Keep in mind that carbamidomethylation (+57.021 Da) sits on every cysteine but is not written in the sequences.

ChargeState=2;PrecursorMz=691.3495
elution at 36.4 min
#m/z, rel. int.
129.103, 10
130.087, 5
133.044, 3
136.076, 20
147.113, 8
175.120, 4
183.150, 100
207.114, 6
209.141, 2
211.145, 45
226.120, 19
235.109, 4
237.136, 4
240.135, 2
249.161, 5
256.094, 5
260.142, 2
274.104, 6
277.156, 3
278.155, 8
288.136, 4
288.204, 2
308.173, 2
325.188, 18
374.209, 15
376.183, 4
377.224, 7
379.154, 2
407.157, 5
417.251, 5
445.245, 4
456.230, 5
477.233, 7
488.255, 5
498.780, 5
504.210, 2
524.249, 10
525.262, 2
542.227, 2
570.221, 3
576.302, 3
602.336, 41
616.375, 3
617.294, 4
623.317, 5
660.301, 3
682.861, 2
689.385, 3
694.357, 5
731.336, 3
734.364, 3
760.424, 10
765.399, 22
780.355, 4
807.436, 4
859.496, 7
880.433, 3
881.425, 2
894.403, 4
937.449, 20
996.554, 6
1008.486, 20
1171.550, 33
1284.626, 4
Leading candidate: PIYAGDYPQVMK 0.99
Modified residues: none
Precursor error: +7.0 ppm
Explained intensity: 77%
Bonds covered: 10 of 11
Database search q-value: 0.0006
Protein match: Lactase-like protein (LCTL, Q6UWM7)
Position in protein: 293-304
Organism: Homo sapiens
Cleavage: one end was not made by the enzyme
Stretches of unproven order: P8-Q9
Peak identities: 183.150 is a2, 211.145 is b2, 602.336 is y5, 1171.550 is y10, 765.399 is y6, 136.076 is imm. Y, 1008.486 is y9, 937.449 is y8, 226.120 is PQ internal, 325.188 is PQV internal, 374.209 is b3, 129.103 is y1-H2O, 147.113 is y1, 278.155 is y2, 377.224 is y3, 207.114 is YA-CO internal, 488.255 is y4-NH3, 407.157 is YAGD internal, 130.087 is y1-NH3, 456.230 is PQVM internal, 417.251 is a4, 249.161 is IY-CO internal, 445.245 is b4, 1284.626 is y11, 780.355 is b7, 235.109 is YA internal, 617.294 is b6, 880.433 is y7, 277.156 is IY internal, 504.210 is DYPQ internal, 260.142 is y2-H2O

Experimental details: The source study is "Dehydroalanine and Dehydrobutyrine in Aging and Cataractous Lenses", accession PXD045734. Organism(s): Homo sapiens. Sample details: material: lens fiber cells; extract: urea-insoluble fraction; lens region: inner nucleus. Peptides were produced with trypsin as the protease. Spectra were acquired by HCD fragmentation; the instrument was Q Exactive.